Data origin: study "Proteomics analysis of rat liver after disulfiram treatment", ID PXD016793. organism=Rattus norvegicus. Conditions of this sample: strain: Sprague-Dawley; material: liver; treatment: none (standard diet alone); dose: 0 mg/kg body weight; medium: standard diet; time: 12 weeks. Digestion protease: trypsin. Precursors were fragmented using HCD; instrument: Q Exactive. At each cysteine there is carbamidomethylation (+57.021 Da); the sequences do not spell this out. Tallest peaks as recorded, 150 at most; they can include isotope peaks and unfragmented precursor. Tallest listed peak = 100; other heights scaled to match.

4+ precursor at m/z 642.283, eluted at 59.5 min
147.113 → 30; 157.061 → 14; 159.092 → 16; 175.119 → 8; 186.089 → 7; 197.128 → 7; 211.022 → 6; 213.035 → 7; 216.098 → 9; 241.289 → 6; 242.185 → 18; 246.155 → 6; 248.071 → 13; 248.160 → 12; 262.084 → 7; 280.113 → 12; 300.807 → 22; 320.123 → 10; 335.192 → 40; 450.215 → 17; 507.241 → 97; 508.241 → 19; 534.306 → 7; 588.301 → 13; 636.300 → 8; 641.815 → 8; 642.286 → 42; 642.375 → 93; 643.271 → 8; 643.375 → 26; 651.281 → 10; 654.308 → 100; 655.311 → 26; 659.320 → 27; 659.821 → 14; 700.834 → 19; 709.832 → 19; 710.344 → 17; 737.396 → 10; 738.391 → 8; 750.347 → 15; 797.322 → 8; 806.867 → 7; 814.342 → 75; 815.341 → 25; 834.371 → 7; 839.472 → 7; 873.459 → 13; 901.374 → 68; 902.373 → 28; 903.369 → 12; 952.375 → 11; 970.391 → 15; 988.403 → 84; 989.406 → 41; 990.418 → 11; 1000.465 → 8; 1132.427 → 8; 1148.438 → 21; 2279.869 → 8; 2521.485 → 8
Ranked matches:
* LKDELHHSGWNTCSSCFGDSTK	high
Modified residues: only the fixed ones
Chemical formula: C107H160N32O38S2
Theoretical neutral mass: 2565.1013 Da
Bonds covered: 13 of 21
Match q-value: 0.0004
Protein match: Methanethiol oxidase (Selenbp1, Q8VIF7)
Organism: Rattus norvegicus
Order taken from the database: L1-K2, D3-H7, S8-N11
Ions assigned:
- y1, 147.113
- y3-H2O++, 159.092
- internal NT, 216.098
- b2, 242.185
- internal CS, 248.071
- y2, 248.160
- internal TC, 262.084
- internal FGD, 320.123
- y3, 335.192
- y4, 450.215
- y5, 507.241
- y5 isotope, 508.241
- y6-H2O, 636.300
- precursor++++, 642.286
- y6, 654.308
- y6 isotope, 655.311
- b11++, 659.320
- b11++ isotope, 659.821
- b12-H2O++, 700.834
- y7, 814.342
- y7 isotope, 815.341
- b7, 873.459
- y8, 901.374
- y8 isotope, 902.373
- y8 2nd isotope, 903.369
- y9-H2O, 970.391
- y9, 988.403
- y9 isotope, 989.406
- y9 2nd isotope, 990.418
- y10, 1148.438